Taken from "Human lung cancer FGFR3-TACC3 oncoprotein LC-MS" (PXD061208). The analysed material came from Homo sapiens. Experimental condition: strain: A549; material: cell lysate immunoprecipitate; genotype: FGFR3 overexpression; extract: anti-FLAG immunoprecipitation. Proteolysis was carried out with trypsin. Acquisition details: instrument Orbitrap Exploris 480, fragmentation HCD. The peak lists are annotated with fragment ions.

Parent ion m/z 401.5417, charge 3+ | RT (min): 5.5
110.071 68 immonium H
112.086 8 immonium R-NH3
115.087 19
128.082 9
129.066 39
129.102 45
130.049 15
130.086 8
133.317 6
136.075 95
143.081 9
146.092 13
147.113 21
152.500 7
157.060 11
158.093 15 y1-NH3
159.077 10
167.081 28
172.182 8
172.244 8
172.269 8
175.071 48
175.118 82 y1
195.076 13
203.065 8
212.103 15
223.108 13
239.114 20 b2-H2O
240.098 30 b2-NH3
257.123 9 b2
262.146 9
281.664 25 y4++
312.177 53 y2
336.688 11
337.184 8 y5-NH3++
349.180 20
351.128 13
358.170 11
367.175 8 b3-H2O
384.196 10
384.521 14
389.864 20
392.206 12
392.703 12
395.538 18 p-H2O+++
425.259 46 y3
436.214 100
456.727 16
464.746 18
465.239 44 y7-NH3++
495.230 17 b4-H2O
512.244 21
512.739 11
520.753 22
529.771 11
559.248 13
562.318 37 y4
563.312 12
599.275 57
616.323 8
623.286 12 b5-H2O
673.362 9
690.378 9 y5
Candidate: QQQQQHLHR (near certain, 99%)
Modified residues: none; Molecular formula: C49H79N21O15; Theoretical neutral mass: 1201.6065 Da; Precursor error: -2.6 ppm; Explained intensity: 37%; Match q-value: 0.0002; Measured neutral mass: 1201.603 Da; Residues the ladder does not order: none